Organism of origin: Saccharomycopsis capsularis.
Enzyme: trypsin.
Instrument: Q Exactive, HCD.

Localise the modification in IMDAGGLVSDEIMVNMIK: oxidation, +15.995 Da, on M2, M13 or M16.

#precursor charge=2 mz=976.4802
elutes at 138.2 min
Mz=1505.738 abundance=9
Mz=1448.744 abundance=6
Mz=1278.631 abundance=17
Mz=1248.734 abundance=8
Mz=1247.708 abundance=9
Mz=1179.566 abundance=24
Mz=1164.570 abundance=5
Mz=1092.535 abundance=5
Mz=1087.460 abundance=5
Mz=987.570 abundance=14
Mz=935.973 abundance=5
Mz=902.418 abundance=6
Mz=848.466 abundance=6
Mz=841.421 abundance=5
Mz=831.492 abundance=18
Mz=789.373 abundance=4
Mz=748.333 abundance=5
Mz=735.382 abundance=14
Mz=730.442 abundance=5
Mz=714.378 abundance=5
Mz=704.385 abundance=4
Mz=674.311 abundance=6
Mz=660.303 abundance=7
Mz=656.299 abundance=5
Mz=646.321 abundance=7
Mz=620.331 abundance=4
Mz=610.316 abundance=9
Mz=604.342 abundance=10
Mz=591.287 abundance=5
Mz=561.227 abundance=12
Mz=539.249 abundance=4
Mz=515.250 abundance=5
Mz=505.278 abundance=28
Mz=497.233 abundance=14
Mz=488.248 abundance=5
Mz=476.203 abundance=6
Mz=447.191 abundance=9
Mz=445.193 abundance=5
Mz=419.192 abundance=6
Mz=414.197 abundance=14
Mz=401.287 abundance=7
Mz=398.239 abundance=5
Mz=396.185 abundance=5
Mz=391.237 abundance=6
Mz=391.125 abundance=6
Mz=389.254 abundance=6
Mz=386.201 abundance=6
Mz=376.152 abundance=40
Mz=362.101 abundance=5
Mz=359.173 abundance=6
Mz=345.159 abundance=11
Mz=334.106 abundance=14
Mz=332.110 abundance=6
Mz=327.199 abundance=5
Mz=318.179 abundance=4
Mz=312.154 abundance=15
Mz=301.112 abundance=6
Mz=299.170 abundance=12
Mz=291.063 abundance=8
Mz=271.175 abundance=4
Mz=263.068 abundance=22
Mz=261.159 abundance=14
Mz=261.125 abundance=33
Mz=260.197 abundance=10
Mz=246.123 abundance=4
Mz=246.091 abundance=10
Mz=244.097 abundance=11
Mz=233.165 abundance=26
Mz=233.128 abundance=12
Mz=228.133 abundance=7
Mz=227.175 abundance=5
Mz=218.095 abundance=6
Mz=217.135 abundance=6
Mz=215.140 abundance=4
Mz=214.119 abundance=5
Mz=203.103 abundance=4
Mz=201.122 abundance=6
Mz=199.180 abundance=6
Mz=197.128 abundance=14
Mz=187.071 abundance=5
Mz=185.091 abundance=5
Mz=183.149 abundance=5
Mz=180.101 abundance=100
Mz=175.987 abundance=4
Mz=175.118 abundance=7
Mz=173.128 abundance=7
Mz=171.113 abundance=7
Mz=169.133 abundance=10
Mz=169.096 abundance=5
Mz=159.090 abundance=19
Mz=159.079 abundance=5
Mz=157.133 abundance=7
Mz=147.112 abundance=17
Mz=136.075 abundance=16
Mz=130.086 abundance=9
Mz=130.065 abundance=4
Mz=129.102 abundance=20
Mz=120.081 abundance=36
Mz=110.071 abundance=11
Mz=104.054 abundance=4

b2 at 261.125, b3 at 376.152 and y10 at 1179.566: consistent with M2, not with M13. It is M2, and not M16, that fits b2 at 261.125, b3 at 376.152 and y4 at 505.278. Position of the modification: M2. Written out: IM(+15.99)DAGGLVSDEIMVNMIK.

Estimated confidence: 0.99
Annotation: 376.15 (b3), 261.13 (b2), 505.28 (y4), 1179.57 (y10), 129.10 (y1-H2O), 1278.63 (y11), 147.11 (y1), 312.15 (b3-CH4SO), 197.13 (b2-CH4SO), 735.38 (y6), 497.23 (b6-CH4SO), 334.11 (internal-M(+15.99)DA), 299.17 (internal-AGGL), 561.23 (b6), 233.13 (a2), 345.16 (internal-MVN), 604.34 (y5), 260.20 (y2), 447.19 (b4), 130.09 (y1-NH3), 610.32 (b7-CH4SO), 1505.74 (y14), 228.13 (internal-GGL), 646.32 (a7), 359.17 (internal-NMI), 1448.74 (y13), 848.47 (y7), 419.19 (a4), 391.13 (internal-M(+15.99)DAG), 674.31 (b7), 301.11 (internal-DAGG), 391.24 (y3), 488.25 (y4-NH3), 1092.54 (y9), 656.30 (b7-H2O), 327.20 (internal-GGLV), 104.05 (imm. M)